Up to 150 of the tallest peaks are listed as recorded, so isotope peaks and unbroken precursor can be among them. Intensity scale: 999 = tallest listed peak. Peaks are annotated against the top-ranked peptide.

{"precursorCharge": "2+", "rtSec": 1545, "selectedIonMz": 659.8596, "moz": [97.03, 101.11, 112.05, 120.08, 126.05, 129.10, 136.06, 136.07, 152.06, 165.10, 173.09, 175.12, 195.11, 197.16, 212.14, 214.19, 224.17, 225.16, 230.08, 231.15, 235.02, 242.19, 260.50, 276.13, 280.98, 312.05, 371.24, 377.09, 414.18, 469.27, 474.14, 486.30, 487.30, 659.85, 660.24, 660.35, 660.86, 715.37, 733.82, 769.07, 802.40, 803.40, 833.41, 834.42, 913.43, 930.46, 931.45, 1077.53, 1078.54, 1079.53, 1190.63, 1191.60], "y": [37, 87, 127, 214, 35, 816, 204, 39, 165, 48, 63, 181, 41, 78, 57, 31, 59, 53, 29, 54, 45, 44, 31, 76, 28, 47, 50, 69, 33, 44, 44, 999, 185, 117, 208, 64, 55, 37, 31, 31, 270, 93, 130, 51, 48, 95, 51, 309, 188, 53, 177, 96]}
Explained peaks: a1 = 101.11, F immonium = 120.08, y1 = 175.12, a2 = 214.19, b2-H2O = 224.17, b2-NH3 = 225.16, b2 = 242.19, internal FQ = 276.13, b3-H2O = 371.24, y4-NH3 = 469.27, y4 = 486.30, y4+i = 487.30, precursor(2+) = 659.85, precursor(2+)+i = 660.35, precursor(2+)+2i = 660.86, y6 = 715.37, y7 = 802.40, y7+i = 803.40, b7 = 833.41, b7+i = 834.42, b8-NH3 = 913.43, b8 = 930.46, y9 = 1077.53, y9+i = 1078.54
Candidate: KLFQSNDPTLR
Match confidence: very high, 99%
Modified residues: none
Molecular formula: C58H95N17O18
Calculated mass: 1317.7041 Da
Source protein: Coatomer subunit gamma-1 (COPG1, Q9Y678)
Protein's organism: Homo sapiens
Residues the ladder does not order: K1-L2, F3-Q4, N6-D7, T9-L10

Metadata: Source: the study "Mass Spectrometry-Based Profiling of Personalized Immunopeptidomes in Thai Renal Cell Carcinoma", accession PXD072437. The sample was sourced from Homo sapiens. Experimental condition: material: kidney tumour tissue; clinical group: renal cell carcinoma; extract: HLA class I immunopeptides (W6/32 immunoprecipitation); fraction: 1. The peptides under study were measured in the absence of a protease digestion step. Instrument: Q Exactive HF.